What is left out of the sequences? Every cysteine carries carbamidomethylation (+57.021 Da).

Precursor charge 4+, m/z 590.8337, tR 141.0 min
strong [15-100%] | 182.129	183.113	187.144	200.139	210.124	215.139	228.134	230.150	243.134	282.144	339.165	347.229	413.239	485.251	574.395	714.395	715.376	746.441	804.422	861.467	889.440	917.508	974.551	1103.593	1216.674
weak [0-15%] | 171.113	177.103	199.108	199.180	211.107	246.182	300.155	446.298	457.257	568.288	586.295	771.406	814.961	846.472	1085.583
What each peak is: 171.113: int VA, 199.108: int PT, 200.139: a2, 210.124: b2-H2O, 211.107: b2-NH3, 215.139: y4-NH3^2, 228.134: b2, 230.150: int TK, 243.134: int IE, 246.182: y2, 282.144: b3-NH3, 300.155: int PTT, 339.165: b4-NH3, 347.229: y3, 413.239: int PTTI, 446.298: y4, 485.251: b5-H2O, 574.395: y5, 586.295: b6-H2O, 714.395: b7-H2O, 715.376: b7-NH3, 746.441: y7, 814.961: y15^2, 861.467: y8, 974.551: y9, 1085.583: y10-H2O, 1103.593: y10, 1216.674: y11
Proposed peptide: QVAGFTKPTTIIELDGDKVTVK (prob. 99%)
Modified residues: none
Elemental formula: C106H178N26O34
Calculated monoisotopic mass: 2359.2999 Da
Mass error: +2.5 ppm
Share of listed intensity explained: 70%
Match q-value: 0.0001
Neutral mass: 2359.306 Da

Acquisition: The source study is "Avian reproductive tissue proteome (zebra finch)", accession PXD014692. Species of origin: Taeniopygia guttata. Conditions of this sample: run type: fraction series; extract: RIPA buffer protein extract, SDS-PAGE in-gel tryptic digest. Enzymatic digestion was performed using trypsin. Instrument and fragmentation method: Q Exactive, HCD.